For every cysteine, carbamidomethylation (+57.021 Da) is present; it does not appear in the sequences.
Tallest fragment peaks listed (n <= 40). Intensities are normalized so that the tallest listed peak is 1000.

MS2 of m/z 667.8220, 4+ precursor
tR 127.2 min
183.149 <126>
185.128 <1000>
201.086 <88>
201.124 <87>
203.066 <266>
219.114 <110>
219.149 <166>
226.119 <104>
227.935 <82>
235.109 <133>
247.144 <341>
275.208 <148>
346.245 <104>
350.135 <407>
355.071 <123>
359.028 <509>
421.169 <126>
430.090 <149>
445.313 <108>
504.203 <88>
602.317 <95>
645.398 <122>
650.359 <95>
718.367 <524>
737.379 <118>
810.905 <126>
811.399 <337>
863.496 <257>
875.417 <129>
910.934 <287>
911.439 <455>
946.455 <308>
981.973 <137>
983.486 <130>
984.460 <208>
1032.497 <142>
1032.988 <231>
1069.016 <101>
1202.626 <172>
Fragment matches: y2 (275.208), y3 (346.245), y4 (445.313), y6 (645.398), y8 (863.496), y11 (1202.626), y14^2+ (737.379), y16^2+ (875.417), y17^2+ (910.934), y18^2+ (946.455), y19^2+ (981.973), y20^2+ (1032.497), b2 (185.128), int SDF (350.135), int SDFA (421.169), y17^2+ isotope (911.439)
Proposed sequence: ALSDFATAAAEM(+15.99)AAEHMAAFAEVAKK
Posterior probability: 90%
Could also be: ALSDFATAAAEMAAEHM(+15.99)AAFAEVAKK (prob. 5%)
These differ only in where the modification sits.
Mods: oxidation on M12
Chemical formula: C116H182N30O38S2
Calculated monoisotopic mass: 2667.2673 Da
Precursor error: -3.1 ppm
Bonds covered: 13 of 25
Source protein: Phasin (Pden_0959, A1B0M6)
Residues: 81-106
Neutral mass: 2667.259 Da

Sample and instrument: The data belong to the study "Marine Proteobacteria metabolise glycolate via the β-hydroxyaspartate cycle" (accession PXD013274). The sample was taken from Paracoccus denitrificans PD1222. Conditions of this sample: strain: PD1222; material: cells; time: mid-exponential phase; extract: SDS lysate, tryptic peptides (SP3). Peptides were produced with trypsin as the protease. Data acquired on Q Exactive.